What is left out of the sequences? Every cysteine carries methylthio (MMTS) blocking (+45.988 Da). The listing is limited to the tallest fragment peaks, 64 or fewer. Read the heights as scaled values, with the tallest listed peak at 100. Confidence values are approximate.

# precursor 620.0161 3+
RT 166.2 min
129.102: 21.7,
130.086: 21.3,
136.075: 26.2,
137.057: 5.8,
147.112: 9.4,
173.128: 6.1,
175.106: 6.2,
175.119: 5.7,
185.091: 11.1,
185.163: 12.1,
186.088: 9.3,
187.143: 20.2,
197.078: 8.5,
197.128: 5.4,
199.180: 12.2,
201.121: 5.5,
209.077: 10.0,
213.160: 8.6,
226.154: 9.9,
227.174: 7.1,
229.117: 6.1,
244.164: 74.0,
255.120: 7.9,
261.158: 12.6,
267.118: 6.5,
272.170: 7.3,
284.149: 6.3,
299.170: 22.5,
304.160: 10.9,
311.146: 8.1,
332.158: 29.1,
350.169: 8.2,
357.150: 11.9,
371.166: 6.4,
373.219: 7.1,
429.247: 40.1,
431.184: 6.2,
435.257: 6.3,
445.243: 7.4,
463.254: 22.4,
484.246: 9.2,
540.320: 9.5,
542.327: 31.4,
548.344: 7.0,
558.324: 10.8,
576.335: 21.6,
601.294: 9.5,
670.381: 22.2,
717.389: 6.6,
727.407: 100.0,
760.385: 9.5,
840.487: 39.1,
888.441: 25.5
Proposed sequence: TTFLLIDDVLGQLGQPK (confidence 99%)
Intensity explained: 72%; Cleavages seen: 10 of 16; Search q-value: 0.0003; Protein's organism: Saccharomyces cerevisiae; Measured neutral mass: 1857.026 Da
Fragment matches:
727.41	y7
244.16	y2
429.25	y4
840.49	y8
542.33	y5
332.16	b3-18
299.17	int(LGQ)
463.25	b4
670.38	y6
129.10	y1-18
576.34	b5
130.09	y1-17
261.16	int(FL)
199.18	int(LL-28)
185.16	int(VL-28)
185.09	b2-18
558.32	b5-18
226.15	y2-18
147.11	y1
186.09	int(GQ)
213.16	int(VL)
350.17	b3
445.24	b4-18
227.17	int(LL)
548.34	a5
435.26	a4
175.11	a2
229.12	int(ID)
201.12	int(ID-28)

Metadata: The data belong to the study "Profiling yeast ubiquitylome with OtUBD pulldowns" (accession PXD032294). Sample: Saccharomyces cerevisiae. Recorded for this sample: material: whole cell lysate, affinity pulldown eluate; medium: YPD; time: mid-exponential phase. Protease for the digest: trypsin. The measurements were made on Q Exactive.